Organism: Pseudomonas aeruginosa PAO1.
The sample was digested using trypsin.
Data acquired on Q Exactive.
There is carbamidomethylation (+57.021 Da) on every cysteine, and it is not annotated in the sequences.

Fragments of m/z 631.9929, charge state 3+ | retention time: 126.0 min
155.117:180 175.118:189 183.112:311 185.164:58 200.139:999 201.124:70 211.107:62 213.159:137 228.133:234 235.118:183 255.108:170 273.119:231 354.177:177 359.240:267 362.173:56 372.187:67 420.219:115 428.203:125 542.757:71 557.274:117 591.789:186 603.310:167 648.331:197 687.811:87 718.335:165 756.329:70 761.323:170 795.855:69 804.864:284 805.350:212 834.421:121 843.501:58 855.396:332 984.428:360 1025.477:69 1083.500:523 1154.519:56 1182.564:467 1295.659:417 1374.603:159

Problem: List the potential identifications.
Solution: NLGNTVIVVEHDEDAIR
Probability: 99%

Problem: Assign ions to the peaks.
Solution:
y1: 175.118
y3: 359.240
y5: 603.310
y6: 718.335
y7: 855.396
y7 2+: 428.203
y8: 984.428
y9: 1083.500
y10: 1182.564
y10 2+: 591.789
y11: 1295.659
y11 2+: 648.331
b2: 228.133
b2-NH3: 211.107
a2: 200.139
internal TV-H2O: 183.112
internal VI-CO: 185.164
internal TV: 201.124
internal VI: 213.159
internal GNT-H2O: 255.108
internal GNT: 273.119
internal GNTV: 372.187

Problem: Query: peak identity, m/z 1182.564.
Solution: That peak, m/z 1182.564, is y10: the last 10 residues (VVEHDEDAIR), charge 1+.